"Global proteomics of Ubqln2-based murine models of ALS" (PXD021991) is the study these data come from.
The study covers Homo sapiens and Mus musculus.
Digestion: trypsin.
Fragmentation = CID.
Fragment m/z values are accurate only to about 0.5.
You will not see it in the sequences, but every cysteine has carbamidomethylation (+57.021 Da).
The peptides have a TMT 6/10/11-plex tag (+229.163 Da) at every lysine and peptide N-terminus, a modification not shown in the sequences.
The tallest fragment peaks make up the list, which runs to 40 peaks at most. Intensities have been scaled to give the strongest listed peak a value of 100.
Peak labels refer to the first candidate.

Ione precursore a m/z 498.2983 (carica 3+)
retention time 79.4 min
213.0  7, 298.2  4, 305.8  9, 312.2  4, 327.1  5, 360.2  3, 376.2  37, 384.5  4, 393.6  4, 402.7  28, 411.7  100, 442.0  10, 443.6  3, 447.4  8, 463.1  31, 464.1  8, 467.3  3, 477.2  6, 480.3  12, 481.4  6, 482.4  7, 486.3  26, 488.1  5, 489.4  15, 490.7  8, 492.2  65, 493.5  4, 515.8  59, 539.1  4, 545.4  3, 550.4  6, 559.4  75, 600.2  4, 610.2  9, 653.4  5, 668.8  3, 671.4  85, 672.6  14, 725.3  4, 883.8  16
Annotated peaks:
- 376.2: y1 +K
- 463.1: y2 +S
- 610.2: y3 +F
- 305.8: y3^2+
- 725.3: y4 +D
- 411.7: y5^2+ +P
- 447.4: y6^2+ +A
- 490.7: y7^2+ +S
- 600.2: b4
- 671.4: b5 +A
- 515.8: b8^2+ +PDF
- 559.4: b9^2+ +S
- 402.7: y5-H2O^2+
- 327.1: b5-H2O^2+
- 442.0: b7^2+ or b2
- 492.2: parent-H2O^3+
- 464.1: y2 isotope
- 672.6: b5 isotope
Proposed sequence: VLASAPDFSK (99%)
Precursor mass error: +1.9 ppm | Cleavages seen: 7 of 9 | Precursor neutral mass: 1491.873 Da | Residues the ladder does not order: V1-A3